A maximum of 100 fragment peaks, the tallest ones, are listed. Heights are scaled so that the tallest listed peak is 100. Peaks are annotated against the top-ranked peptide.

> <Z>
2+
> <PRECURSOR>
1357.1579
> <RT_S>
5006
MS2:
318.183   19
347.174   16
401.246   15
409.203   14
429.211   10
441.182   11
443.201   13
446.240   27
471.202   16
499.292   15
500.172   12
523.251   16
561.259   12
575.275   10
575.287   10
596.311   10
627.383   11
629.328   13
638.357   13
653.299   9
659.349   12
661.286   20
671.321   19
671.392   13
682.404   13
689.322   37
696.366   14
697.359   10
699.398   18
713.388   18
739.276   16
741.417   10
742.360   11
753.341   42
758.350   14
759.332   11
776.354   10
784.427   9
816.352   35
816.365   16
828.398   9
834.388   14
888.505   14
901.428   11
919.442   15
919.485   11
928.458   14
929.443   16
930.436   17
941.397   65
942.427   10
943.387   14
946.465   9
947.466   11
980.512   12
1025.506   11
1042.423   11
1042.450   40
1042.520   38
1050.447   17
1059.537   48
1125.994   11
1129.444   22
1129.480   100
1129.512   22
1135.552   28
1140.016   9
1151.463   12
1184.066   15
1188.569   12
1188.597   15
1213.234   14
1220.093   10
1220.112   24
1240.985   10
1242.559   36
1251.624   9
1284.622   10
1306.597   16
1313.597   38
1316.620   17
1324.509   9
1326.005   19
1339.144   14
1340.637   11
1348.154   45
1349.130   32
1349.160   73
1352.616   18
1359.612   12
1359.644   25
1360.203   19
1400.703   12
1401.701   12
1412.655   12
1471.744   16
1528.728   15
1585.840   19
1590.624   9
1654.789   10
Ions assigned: 409.203 y(3) +DFK, 523.251 y(4) +N, 753.341 y(6) +TE, 941.397 y(8) +GM, 1042.450 y(9) +T, 1129.480 y(10) +S, 1242.559 y(11) +I, 1313.597 y(12) +A, 1412.655 y(13) +V, 1654.789 y(15) +QN, 1184.066 y(22)++, 347.174 b(3) +QFA, 561.259 b(5) +AE(me), 776.354 b(7) +NT, 946.465 b(9) +GI, 1059.537 b(10) +L, 1400.703 b(13) +QNV, 1471.744 b(14) +A, 758.350 b(7)-H2O, 759.332 b(7)-NH3, 816.352 b(8)-NH3, 928.458 b(9)-H2O, 929.443 b(9)-NH3, 1042.520 b(10)-NH3, 1284.622 b(12)-NH3, 1348.154 prec-H2O++, 1401.701 b(13) M+1
Ranking:
#1 QFAAE(me)NTGILQNVAISTGMTENDFK (confidence 0.85)
Modified residues: methylation on E5; Elemental formula: C117H185N31O41S; Error: -1.9 ppm; Bonds covered: 14 of 24; Neutral mass: 2712.301 Da; Order taken from the database: Q1-A3, A4-E5, N6-T7, G8-I9, Q11-N12, G18-M19, T20-E21, D23-K25

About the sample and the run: Taxon: Adineta vaga. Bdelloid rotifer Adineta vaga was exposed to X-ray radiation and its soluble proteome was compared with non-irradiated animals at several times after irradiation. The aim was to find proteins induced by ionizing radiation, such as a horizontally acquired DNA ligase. Sample conditions: material: whole animal soluble protein extract. Protein cleavage by trypsin. Data were collected on timsTOF Pro.